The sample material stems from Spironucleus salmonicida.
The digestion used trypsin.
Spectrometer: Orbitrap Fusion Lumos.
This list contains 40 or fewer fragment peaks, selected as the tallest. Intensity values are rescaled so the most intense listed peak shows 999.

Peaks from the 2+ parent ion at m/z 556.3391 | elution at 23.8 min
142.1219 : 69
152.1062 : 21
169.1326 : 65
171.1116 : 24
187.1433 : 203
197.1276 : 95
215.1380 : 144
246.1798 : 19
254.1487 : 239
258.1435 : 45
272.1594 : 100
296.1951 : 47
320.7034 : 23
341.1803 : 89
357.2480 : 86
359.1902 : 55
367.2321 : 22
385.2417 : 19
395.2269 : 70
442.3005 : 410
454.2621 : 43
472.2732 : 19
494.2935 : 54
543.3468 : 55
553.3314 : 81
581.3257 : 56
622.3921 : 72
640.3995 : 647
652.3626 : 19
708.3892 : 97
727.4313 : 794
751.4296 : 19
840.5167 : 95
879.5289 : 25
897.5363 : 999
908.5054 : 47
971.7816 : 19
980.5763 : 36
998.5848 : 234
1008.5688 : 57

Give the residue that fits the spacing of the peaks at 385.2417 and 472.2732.
Gap of 87.0315 observed, consistent with residue mass 87.0320 for serine (S).

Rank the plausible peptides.
LTGLSPTPVVK [99%]

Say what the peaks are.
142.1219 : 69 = unknown
152.1062 : 21 = unknown
169.1326 : 65 = unknown
171.1116 : 24 = internal-GL
187.1433 : 203 = a2
197.1276 : 95 = b2-H2O
215.1380 : 144 = b2
246.1798 : 19 = y2
254.1487 : 239 = b3-H2O
258.1435 : 45 = internal-GLS
272.1594 : 100 = b3
296.1951 : 47 = internal-PVV
320.7034 : 23 = y6++
341.1803 : 89 = unknown
357.2480 : 86 = a4
359.1902 : 55 = internal-TGLS
367.2321 : 22 = b4-H2O
385.2417 : 19 = b4
395.2269 : 70 = internal-PTPV
442.3005 : 410 = y4
454.2621 : 43 = b5-H2O
472.2732 : 19 = b5
494.2935 : 54 = internal-PTPVV
543.3468 : 55 = y5
553.3314 : 81 = unknown
581.3257 : 56 = unknown
622.3921 : 72 = y6-H2O
640.3995 : 647 = y6
652.3626 : 19 = b7-H2O
708.3892 : 97 = unknown
727.4313 : 794 = y7
751.4296 : 19 = unknown
840.5167 : 95 = y8
879.5289 : 25 = y9-H2O
897.5363 : 999 = y9
908.5054 : 47 = unknown
971.7816 : 19 = unknown
980.5763 : 36 = y10-H2O
998.5848 : 234 = y10
1008.5688 : 57 = unknown

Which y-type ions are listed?
y2, y4, y5, y6, y7, y8, y9 and y10.

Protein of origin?
Coatomer alpha subunit (SS50377_17672, V6LG68), residues 904 to 914.

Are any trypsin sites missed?
No, none.

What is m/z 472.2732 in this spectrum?
mz=472.2732; ion=b5; description=the first 5 residues (LTGLS), charge 1+